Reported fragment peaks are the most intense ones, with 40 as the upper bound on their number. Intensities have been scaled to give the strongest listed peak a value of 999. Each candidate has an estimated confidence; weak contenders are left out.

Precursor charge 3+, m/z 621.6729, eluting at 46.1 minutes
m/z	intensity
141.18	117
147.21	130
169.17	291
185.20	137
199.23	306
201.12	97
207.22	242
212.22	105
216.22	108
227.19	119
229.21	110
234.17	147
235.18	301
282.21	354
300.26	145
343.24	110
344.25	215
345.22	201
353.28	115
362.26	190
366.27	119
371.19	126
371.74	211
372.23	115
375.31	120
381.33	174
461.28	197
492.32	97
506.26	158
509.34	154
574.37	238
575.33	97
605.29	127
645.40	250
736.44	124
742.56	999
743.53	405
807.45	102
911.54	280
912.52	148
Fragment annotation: 147.21 = y(1) | 234.17 = y(2) | 362.26 = y(3) | 461.28 = y(4) | 574.37 = y(5) | 645.40 = y(6) | 742.56 = y(7) | 371.74 = y(7)²⁺ | 235.18 = b(2) | 366.27 = b(3) | 736.44 = b(7) | 807.45 = b(8) | 216.22 = y(2)-H2O | 344.25 = y(3)-H2O | 605.29 = b(6)-H2O | 207.22 = a(2) | 575.33 = y(5) M+1 | 743.53 = y(7) M+1
Sequences that fit:
  YAMVSAIAASGVPALVQSK: 0.99
Chemical formula: C83H139N21O25S; Calculated monoisotopic mass: 1861.9972 Da; Precursor mass error: -0.2 ppm; Share of listed intensity explained: 54%; Backbone bonds with an ion: 11 of 18; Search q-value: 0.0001; Organism: Apis mellifera; Neutral mass: 1861.997 Da; Residues the ladder does not order: Y1-A2, V4-I7, A9-V12

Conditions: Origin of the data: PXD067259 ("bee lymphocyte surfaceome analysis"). Species of origin: Apis mellifera. Protease used: trypsin. Precursors were fragmented using HCD; instrument: Orbitrap Exploris 240. Low-resolution MS/MS; allow 0.5 m/z on fragment masses.